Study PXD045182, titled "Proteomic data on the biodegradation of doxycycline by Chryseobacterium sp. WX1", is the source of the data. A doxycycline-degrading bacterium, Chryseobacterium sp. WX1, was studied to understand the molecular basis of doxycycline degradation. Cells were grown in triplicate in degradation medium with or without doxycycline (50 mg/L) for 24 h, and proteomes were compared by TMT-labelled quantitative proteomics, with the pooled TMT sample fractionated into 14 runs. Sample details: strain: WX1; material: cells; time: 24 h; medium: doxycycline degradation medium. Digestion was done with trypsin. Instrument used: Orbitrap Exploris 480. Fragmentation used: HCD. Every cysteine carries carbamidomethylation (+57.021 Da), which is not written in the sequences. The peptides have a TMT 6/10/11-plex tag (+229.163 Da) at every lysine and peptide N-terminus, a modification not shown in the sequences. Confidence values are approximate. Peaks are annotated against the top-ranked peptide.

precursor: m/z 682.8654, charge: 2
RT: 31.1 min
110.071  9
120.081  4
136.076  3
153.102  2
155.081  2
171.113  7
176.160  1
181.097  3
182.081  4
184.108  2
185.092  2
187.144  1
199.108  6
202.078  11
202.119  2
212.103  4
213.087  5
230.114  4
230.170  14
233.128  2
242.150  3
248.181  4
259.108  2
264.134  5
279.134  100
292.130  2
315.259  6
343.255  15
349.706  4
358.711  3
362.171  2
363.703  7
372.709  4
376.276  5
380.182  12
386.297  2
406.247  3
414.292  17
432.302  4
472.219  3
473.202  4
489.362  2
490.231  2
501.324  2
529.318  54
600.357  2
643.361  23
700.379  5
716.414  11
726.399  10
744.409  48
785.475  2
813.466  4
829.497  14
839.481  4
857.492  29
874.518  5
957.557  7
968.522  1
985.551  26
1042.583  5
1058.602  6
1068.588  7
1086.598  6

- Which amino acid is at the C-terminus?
  Tyrosine, i.e. Y.

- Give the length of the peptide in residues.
  The peptide is 10 residues long.

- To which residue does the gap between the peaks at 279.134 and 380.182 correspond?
  Peak-to-peak difference 101.048; matches threonine (T), residue mass 101.048.

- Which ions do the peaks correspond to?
  182.081,y1 +Y
279.134,y2 +P
380.182,y3 +T
343.255,b1 +I
414.292,b2 +A
985.551,b7
1086.598,b8 +T
362.171,y3-H2O
726.399,b5-NH3
839.481,b6-NH3
968.522,b7-NH3
1068.588,b8-H2O
315.259,a1
386.297,a2
957.557,a7
1058.602,a8
136.076,Imm-Y
230.170,whole tag

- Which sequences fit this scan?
  IANNTLETPY
Match confidence: 0.99

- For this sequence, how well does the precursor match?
  Expected m/z 682.8666; deviation -1.7 ppm.

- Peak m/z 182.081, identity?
  The peak at m/z 182.081 is the ion y1, which here means the last residue (Y), charge 1+.

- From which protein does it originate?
  TROVE domain-containing protein (EU348_14645, A0A411DPQ4, Chryseobacterium indologenes), residues 190 to 199.

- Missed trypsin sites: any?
  None were missed.